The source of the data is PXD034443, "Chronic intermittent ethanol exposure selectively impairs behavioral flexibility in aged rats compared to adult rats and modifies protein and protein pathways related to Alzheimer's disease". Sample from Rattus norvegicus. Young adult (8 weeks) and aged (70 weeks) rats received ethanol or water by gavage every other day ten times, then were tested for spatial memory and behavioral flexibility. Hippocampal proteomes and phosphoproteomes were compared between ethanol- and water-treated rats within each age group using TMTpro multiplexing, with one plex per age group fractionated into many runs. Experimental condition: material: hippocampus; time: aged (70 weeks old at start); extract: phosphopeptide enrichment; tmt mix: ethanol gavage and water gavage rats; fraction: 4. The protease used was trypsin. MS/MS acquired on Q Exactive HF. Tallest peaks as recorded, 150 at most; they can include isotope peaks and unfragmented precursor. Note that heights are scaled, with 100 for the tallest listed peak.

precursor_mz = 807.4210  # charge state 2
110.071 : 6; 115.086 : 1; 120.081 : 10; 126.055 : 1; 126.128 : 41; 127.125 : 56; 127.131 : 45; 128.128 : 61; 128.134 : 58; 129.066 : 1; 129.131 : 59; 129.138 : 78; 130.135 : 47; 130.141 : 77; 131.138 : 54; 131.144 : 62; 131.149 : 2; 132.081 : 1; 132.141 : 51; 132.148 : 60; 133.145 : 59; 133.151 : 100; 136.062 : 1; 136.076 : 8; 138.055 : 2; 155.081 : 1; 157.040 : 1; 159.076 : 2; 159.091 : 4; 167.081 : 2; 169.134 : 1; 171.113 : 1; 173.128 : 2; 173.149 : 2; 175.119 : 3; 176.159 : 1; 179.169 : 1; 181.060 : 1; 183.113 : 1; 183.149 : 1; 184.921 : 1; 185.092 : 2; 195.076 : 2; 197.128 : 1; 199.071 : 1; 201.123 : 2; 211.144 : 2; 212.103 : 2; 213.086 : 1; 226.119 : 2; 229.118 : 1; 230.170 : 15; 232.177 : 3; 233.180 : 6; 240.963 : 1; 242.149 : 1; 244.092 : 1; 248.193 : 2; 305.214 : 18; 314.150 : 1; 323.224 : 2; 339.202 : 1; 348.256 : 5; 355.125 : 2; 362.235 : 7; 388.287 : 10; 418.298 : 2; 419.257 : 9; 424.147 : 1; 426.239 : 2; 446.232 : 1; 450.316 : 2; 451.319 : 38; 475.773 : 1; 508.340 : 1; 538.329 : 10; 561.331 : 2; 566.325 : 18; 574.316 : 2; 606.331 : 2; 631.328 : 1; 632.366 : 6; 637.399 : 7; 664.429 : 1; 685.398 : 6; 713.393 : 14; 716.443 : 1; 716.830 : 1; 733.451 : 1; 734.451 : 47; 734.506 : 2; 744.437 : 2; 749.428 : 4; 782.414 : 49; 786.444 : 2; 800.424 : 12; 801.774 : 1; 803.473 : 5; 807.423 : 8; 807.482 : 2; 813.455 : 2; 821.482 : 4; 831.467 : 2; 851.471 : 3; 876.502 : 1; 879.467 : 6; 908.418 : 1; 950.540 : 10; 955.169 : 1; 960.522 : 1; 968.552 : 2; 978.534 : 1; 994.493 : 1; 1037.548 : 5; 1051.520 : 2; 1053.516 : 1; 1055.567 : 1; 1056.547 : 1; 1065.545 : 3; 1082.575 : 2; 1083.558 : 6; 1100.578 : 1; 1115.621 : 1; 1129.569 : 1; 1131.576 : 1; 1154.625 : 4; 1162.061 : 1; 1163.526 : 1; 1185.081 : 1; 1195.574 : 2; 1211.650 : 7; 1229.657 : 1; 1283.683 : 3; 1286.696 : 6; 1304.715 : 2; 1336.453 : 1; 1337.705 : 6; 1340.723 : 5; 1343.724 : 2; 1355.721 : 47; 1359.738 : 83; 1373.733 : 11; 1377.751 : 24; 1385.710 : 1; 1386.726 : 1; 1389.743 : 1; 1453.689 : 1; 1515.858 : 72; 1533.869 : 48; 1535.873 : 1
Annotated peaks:
m/z 451.319: y1 +K[TMTpro]
m/z 637.399: y2 +W
m/z 734.451: y3 +P
m/z 362.235: b1 +[TMTpro]-G
m/z 419.257: b2 +G
m/z 566.325: b3 +F
m/z 713.393: b4 +F
m/z 1163.526: b7 +S[Phospho]PW
m/z 716.443: y3-H2O
m/z 803.473: y4-H3PO4
m/z 950.540: y5-H3PO4
m/z 475.773: y5-H3PO4(2+)
m/z 1154.625: y7-H3PO4
m/z 782.414: b5-H3PO4
m/z 879.467: b6-H3PO4
m/z 1065.545: b7-H3PO4
m/z 538.329: a3
m/z 685.398: a4
m/z 807.423: p(2+)
m/z 120.081: immonium F
m/z 159.091: immonium W
m/z 305.214: cleaved tag
m/z 126.128: tag reporter
m/z 127.125: tag reporter
m/z 127.131: tag reporter
m/z 128.128: tag reporter
m/z 128.134: tag reporter
m/z 129.131: tag reporter
m/z 129.138: tag reporter
m/z 130.135: tag reporter
m/z 130.141: tag reporter
m/z 131.138: tag reporter
m/z 131.144: tag reporter
m/z 131.149: tag reporter
m/z 132.141: tag reporter
m/z 132.148: tag reporter
m/z 133.145: tag reporter
m/z 133.151: tag reporter
Best match: [TMTpro]-GGFFS[Phospho]PWK[TMTpro]
Match confidence: 99%
Runners-up: none
Modifications: a TMTpro tag on the N-terminus, phosphorylation on S5 and a TMTpro tag on K8
Precursor error: -1.6 ppm
Backbone bonds with an ion: 7 of 7
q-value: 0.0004
From protein: Membrane-associated guanylate kinase, WW and PDZ domain-containing protein 2 (Magi2, O88382)
Protein's organism: Rattus norvegicus
Residues whose order the peaks leave open: none